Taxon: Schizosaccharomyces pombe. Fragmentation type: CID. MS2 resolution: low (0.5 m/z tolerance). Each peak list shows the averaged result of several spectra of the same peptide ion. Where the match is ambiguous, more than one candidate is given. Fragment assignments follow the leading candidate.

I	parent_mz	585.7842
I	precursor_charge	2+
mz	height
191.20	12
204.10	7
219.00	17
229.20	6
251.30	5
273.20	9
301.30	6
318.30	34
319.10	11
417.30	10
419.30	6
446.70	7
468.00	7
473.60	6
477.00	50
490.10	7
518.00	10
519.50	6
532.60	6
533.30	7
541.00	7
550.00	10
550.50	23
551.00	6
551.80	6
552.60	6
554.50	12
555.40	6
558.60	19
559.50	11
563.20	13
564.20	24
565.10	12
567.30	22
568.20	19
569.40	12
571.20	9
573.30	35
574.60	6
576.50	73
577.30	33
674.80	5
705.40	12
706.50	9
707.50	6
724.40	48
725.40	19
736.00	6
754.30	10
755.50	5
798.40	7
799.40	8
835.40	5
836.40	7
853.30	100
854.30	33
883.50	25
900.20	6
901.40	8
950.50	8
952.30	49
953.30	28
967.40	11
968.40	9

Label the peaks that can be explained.
y7 853.30
precursor-H2O 2+ 576.50
y8 2+ 477.00
y8 952.30
y6 724.40
b3 or y3 318.30
y7 13C 854.30
y8 13C 953.30
y5 564.20
y9 2+ 550.50
y6 13C 725.40
b2 219.00
a2 191.20
y5 13C 565.10
b8 967.40
y4 417.30
b6 754.30
b8 13C 968.40
y2 204.10

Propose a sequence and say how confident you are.
AFVEC[Carbamidomethyl]FVNGK - 99%

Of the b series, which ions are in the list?
b2, b6 and b8.

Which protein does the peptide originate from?
Methylenetetrahydrofolate reductase 2 (met11, O74927), residues 514 to 523.